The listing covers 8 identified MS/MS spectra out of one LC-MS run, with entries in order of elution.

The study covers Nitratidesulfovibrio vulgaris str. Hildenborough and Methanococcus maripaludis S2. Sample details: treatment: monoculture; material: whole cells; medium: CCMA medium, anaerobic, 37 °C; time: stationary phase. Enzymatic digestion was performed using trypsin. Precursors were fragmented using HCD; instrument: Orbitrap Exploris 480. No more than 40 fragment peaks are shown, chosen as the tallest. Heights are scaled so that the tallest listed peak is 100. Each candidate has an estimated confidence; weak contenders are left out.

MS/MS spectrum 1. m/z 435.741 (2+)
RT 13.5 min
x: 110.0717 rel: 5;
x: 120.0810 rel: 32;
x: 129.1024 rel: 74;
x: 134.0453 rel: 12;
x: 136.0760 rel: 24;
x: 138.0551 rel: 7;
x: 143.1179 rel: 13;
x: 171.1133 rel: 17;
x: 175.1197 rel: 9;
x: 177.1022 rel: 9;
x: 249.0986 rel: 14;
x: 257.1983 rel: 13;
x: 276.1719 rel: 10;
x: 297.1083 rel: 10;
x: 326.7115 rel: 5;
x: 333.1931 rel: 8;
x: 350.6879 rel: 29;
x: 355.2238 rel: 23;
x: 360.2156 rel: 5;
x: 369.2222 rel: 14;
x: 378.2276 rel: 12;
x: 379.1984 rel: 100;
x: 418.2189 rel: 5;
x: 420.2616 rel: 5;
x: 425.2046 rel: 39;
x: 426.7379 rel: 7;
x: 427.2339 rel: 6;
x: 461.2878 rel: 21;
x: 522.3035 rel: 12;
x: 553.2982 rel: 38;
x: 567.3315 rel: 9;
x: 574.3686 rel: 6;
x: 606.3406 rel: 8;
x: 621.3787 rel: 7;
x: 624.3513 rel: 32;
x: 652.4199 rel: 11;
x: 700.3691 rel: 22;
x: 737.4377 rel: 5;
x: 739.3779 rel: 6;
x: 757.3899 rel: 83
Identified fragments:
y1 +D	134.0453
y2 +Y	297.1083
y3 +K	425.2046
y4 +K	553.2982
y5 +F	700.3691
y5^2	350.6879
y6 +G	757.3899
y6^2	379.1984
b2 +LG	171.1133
b5 +FKK	574.3686
b6 +Y	737.4377
b6^2	369.2222
y6-H2O	739.3779
b6-H2O^2	360.2156
a2	143.1179
prec-H2O^2	426.7379
int. KK	257.1983
int. FK	276.1719
int. GFK	333.1931
int. KKY	420.2616
int. GFKK	461.2878
int. FKKY	567.3315
imm(F)	120.0810
imm(Y)	136.0760
Candidate: LGFKKYD (prob. 99%)
Chemical formula: C42H63N9O11; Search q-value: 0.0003

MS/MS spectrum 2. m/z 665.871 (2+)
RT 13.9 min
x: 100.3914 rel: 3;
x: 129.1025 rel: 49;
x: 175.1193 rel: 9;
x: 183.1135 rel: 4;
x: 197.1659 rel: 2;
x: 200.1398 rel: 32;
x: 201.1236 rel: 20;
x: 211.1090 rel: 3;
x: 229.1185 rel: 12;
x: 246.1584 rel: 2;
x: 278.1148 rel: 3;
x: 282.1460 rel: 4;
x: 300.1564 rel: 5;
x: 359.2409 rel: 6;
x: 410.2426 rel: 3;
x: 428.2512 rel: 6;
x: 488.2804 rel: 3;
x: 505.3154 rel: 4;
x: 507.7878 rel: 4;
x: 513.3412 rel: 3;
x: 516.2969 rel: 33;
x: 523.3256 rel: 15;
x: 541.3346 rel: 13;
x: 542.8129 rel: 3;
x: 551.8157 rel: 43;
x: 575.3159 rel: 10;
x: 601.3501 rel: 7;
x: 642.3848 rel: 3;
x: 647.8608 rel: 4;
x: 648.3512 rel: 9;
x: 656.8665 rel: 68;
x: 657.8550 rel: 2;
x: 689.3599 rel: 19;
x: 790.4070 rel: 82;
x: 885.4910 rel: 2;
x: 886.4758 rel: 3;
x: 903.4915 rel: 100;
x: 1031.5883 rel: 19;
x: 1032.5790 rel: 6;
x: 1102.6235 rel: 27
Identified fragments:
y1 +R	175.1193
y2 +A	246.1584
y3 +L	359.2409
y4 +E	488.2804
y5 +S	575.3159
y6 +N	689.3599
y7 +T	790.4070
y8 +L	903.4915
y9 +K	1031.5883
y9^2	516.2969
y10 +A	1102.6235
y10^2	551.8157
y11^2 +V	601.3501
b2 +EV	229.1185
b3 +A	300.1564
b4 +K	428.2512
b5 +L	541.3346
b6 +T	642.3848
y9-NH3^2	507.7878
y10-H2O^2	542.8129
b2-H2O	211.1090
b3-H2O	282.1460
b4-H2O	410.2426
b5-H2O	523.3256
a2	201.1236
a5	513.3412
prec-H2O^2	656.8665
int. AK	200.1398
Candidate: EVAKLTNSELAR (prob. 99%)
Chemical formula: C56H99N17O20; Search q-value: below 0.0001

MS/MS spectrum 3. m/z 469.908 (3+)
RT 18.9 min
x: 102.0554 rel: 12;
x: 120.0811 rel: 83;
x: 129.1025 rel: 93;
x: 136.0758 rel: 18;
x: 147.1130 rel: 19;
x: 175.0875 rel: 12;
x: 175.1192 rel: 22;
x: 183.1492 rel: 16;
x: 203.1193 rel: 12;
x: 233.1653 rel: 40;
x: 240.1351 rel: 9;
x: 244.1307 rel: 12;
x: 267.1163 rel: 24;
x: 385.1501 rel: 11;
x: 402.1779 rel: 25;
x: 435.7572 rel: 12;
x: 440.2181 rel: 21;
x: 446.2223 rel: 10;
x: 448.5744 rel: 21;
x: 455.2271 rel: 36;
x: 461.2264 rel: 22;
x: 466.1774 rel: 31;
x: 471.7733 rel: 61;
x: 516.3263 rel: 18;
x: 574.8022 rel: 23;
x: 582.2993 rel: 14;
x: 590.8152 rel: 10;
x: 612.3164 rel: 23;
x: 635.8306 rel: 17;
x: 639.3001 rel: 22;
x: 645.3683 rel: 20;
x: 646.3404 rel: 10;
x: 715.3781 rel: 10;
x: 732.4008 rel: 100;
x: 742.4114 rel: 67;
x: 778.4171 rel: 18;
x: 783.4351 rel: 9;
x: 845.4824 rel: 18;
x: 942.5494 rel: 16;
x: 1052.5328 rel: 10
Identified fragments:
y1 +R	175.1192
y4 +NVK	516.3263
y5 +E	645.3683
y6 +S	732.4008
y7 +L	845.4824
y8^2 +P	471.7733
b4	466.1774
y6-NH3	715.3781
b4-CH4SO	402.1779
b6-CH4SO	612.3164
a2	267.1163
prec-CH4SO^3	448.5744
imm(E)	102.0554
imm(F)	120.0811
Candidate: M(ox)FGNPLSENVKR (prob. 99%)
Chemical formula: C60H98N18O19S; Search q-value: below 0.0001

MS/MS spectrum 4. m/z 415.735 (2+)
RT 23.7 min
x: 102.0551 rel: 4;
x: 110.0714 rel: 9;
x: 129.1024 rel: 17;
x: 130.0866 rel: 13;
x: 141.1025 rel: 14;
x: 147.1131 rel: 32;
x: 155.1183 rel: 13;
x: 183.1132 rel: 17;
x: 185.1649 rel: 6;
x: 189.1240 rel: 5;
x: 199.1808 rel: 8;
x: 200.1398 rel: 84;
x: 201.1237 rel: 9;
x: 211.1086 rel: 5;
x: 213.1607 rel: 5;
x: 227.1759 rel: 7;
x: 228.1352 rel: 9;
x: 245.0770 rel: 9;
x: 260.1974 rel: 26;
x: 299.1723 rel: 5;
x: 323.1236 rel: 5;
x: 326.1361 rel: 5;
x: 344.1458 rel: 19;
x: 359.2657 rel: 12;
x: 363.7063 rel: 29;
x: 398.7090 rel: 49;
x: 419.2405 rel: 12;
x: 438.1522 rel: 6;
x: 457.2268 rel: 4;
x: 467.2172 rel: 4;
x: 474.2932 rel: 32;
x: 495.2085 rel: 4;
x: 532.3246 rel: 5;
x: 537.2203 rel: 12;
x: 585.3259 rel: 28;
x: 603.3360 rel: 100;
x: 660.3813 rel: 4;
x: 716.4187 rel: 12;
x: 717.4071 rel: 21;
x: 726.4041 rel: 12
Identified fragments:
y1 +K	147.1131
y2 +L	260.1974
y3 +V	359.2657
y4 +D	474.2932
y5 +E	603.3360
y6 +I	716.4187
b2 +NI	228.1352
y1-H2O	129.1024
y1-NH3	130.0866
y5-H2O	585.3259
b2-NH3	211.1086
a2	200.1398
int. VL-CO	185.1649
int. VL	213.1607
int. ED	245.0770
int. EDV-H2O	326.1361
int. EDV	344.1458
int. IEDV	457.2268
imm(E)	102.0551
Candidate: NIEDVLK (prob. 98%)
Chemical formula: C36H63N9O13; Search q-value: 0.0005
Probable second peptide in the scan: IGQIPFR, charge 2, m/z 415.75; its peaks: b3 299.1723, y3 419.2405, y4 532.3246, y5 660.3813, y6 717.4071

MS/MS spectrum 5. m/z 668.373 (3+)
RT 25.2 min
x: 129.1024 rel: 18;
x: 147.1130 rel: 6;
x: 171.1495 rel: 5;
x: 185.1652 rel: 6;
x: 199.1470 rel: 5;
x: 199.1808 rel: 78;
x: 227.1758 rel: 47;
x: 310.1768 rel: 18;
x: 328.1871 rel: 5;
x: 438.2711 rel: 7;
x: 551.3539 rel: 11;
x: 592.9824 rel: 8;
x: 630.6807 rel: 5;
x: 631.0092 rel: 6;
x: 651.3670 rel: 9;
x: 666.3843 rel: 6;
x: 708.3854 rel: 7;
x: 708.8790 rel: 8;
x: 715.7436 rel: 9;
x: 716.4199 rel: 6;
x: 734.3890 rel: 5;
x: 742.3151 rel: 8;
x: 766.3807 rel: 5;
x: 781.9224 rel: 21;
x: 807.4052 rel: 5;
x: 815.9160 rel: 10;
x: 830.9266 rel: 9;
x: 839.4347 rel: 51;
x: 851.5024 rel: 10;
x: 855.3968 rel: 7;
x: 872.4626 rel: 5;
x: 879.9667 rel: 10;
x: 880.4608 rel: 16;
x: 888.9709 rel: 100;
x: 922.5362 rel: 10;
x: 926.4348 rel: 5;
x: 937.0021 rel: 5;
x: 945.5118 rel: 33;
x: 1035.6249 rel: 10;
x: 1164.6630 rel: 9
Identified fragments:
y1 +K	147.1130
y2 +Y	310.1768
y3 +K	438.2711
y4 +L	551.3539
y5 +D	666.3843
y7 +GK	851.5024
y8 +A	922.5362
y9 +L	1035.6249
y10 +E	1164.6630
y11^2 +H	651.3670
y12^2 +N	708.3854
y13^2 +F	781.9224
y15^2 +VD	888.9709
y15^3	592.9824
y16^2 +L	945.5118
y16^3	630.6807
b2 +IL	227.1758
b7	839.4347
y1-H2O	129.1024
y14-NH3^2	830.9266
y15-H2O^2	879.9667
y15-NH3^2	880.4608
y16-NH3^2	937.0021
a2	199.1808
int. LVD	328.1871
y16^3+i	631.0092
Candidate: ILVDFNHELAGKDLKYK (prob. 99%)
Chemical formula: C93H147N23O26; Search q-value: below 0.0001

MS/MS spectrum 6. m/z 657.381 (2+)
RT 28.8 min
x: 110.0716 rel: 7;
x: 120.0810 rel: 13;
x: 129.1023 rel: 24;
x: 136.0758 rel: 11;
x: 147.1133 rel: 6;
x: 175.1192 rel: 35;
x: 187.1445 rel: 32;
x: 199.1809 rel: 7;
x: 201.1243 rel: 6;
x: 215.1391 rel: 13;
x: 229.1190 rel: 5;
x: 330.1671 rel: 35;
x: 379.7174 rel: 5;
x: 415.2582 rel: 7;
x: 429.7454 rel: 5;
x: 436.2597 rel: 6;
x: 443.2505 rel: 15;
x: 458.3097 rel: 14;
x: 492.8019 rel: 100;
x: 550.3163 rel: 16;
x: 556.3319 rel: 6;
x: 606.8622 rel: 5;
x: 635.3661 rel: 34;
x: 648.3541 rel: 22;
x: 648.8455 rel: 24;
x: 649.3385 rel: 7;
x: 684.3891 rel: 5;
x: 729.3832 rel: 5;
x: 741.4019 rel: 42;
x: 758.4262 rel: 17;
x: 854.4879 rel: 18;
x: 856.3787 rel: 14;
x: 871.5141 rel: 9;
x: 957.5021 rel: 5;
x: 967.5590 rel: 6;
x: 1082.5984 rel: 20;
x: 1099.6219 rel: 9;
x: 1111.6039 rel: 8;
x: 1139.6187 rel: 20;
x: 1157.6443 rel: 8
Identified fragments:
y1 +R	175.1192
y6	758.4262
y6^2	379.7174
y7 +I	871.5141
y7^2	436.2597
y8^2 +L	492.8019
y9 +D	1099.6219
y9^2	550.3163
y10^2 +L	606.8622
b2 +TL	215.1391
b3 +D	330.1671
b4 +L	443.2505
b5 +I	556.3319
y8-NH3	967.5590
y9-NH3	1082.5984
a2	187.1445
a4	415.2582
int. LD-CO	201.1243
int. LD	229.1190
Candidate: TLDLIGQLRER (prob. 99%)
Chemical formula: C56H100N18O18; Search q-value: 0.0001

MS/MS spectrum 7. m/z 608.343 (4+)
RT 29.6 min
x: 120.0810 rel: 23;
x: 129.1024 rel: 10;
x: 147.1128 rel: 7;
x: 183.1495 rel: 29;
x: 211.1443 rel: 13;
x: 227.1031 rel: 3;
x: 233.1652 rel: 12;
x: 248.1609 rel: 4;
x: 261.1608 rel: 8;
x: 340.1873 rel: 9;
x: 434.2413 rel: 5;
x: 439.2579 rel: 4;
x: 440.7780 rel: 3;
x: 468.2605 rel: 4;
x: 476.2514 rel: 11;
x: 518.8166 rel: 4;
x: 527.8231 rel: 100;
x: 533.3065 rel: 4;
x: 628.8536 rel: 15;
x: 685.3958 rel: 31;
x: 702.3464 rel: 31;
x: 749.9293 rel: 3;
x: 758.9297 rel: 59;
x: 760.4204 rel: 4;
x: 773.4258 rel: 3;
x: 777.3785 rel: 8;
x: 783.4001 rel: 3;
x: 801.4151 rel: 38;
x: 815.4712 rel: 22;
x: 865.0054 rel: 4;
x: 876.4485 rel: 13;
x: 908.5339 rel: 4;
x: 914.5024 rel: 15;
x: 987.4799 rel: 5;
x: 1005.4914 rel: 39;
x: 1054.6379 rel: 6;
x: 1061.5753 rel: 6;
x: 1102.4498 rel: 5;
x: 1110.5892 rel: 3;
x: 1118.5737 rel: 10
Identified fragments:
y1 +K	147.1128
y9	1054.6379
y9^2	527.8231
y11^2 +SD	628.8536
y12^2 +L	685.3958
y13^2 +F	758.9297
y14^2 +L	815.4712
y15^2 +V	865.0054
b4	476.2514
b6 +PE	702.3464
b7 +V	801.4151
b8 +L	914.5024
b9 +F	1061.5753
y1-H2O	129.1024
y9-H2O^2	518.8166
y13-H2O^2	749.9293
b7-H2O	783.4001
a7	773.4258
int. EP	227.1031
int. LF-CO	233.1652
int. LF	261.1608
int. PEVL	439.2579
int. DPRV	468.2605
imm(F)	120.0810
Candidate: KFAEPEVLFLSDPRVDKQALK (prob. 90%)
Chemical formula: C112H180N28O32; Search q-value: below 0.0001

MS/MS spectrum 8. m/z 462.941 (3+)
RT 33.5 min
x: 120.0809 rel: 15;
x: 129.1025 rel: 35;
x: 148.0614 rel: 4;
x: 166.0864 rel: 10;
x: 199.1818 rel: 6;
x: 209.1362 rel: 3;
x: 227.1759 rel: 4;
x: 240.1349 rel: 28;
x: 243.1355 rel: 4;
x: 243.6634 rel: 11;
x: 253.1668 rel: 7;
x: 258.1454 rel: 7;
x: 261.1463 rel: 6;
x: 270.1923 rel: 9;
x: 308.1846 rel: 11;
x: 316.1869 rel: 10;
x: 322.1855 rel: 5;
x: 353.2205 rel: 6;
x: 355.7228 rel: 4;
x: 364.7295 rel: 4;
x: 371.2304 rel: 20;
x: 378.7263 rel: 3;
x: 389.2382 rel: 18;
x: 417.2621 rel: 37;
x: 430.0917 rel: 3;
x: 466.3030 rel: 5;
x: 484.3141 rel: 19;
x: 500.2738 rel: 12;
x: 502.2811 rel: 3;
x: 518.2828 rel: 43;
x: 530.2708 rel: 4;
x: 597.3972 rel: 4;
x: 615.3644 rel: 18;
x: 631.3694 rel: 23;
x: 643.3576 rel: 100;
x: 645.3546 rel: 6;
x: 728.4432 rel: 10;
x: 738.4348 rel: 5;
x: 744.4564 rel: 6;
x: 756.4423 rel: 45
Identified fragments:
y1 +E	148.0614
y2 +I	261.1463
y3 +K	389.2382
y4 +E	518.2828
y5 +I	631.3694
y5^2	316.1869
y6 +L	744.4564
b2 +IR	270.1923
b3 +F	417.2621
b3^2	209.1362
b5 +PE	643.3576
b5^2	322.1855
b6 +L	756.4423
b6^2	378.7263
y2-H2O	243.1355
y3-H2O	371.2304
y4-H2O	500.2738
b2-NH3	253.1668
b6-H2O	738.4348
a5	615.3644
a6	728.4432
int. LI-CO	199.1818
int. LI	227.1759
int. EK-H2O	240.1349
int. EK	258.1454
int. LIEK	484.3141
int. RFPE	530.2708
imm(F)	120.0809
Candidate: IRFPELIEKIE (prob. 99%)
Chemical formula: C65H107N15O18; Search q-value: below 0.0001